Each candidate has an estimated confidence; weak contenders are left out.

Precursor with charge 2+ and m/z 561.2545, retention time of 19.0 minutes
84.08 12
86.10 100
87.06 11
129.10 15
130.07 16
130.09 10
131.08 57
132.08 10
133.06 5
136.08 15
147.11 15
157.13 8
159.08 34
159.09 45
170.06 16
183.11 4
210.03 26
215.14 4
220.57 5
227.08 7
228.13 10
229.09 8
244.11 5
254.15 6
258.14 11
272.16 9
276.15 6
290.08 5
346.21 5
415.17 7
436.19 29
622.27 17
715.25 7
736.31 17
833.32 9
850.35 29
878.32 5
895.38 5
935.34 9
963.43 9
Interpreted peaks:
- imm(K-17), 84.08
- imm(L/I), 86.10
- imm(N), 87.06
- y1-18, 129.10
- y1-17, 130.09
- a2, 131.08
- y1, 147.11
- b2, 159.08
- imm(W), 159.09
- internal-LN, 228.13
- internal-NN, 229.09
- b3-18, 254.15
- y2-18, 258.14
- b3, 272.16
- y2, 276.15
- internal-C[+57.0215]E, 290.08
- internal-NNW, 415.17
- y3, 436.19
- y4, 622.27
- y5, 736.31
- y6-17, 833.32
- y6, 850.35
- y7, 963.43
Best candidate: SALNNWC[+57.0215]EK (0.99)
PTMs: carbamidomethylation on C7
Mass error: -2.4 ppm
Matched intensity: 75%
Backbone bonds with an ion: 7 of 8
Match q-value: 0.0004

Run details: Protein digestion was performed with trypsin. The spectra come from Q Exactive HF, and fragmentation was by HCD.